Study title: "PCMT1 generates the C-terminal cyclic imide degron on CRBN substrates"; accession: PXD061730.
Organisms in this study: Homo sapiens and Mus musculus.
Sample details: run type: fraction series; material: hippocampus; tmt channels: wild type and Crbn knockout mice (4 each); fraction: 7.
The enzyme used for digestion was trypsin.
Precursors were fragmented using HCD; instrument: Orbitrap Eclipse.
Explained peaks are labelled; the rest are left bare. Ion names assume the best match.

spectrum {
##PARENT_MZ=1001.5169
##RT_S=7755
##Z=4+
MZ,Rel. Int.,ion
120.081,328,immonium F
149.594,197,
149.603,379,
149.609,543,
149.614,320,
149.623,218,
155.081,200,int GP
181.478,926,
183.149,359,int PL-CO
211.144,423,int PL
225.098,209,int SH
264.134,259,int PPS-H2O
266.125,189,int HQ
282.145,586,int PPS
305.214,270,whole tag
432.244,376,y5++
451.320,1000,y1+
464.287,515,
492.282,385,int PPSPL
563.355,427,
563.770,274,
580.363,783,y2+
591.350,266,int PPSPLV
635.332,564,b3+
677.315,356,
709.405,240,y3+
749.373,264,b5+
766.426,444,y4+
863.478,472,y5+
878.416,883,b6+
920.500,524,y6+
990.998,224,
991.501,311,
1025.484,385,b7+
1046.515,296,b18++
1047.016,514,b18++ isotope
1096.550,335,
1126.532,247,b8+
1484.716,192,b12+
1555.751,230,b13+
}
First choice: (tmtpro)-SQDGGEFTSTGLALASHQVPPSPLVSTNGPGEEK(tmtpro)
Certainty: good
Mods: a TMTpro tag on the N-terminus and a TMTpro tag on K34
Precursor error: -2.1 ppm
Intensity explained: 68%
Cleavages seen: 14 of 33
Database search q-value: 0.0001
From protein: Homer protein homolog 3 (Homer3, Q99JP6)
Protein positions: 120-153
Protein's organism: Mus musculus
Neutral mass: 4002.038 Da
Order not shown by the fragments: S1-D3, S9-L12, L14-Q18, V19-N28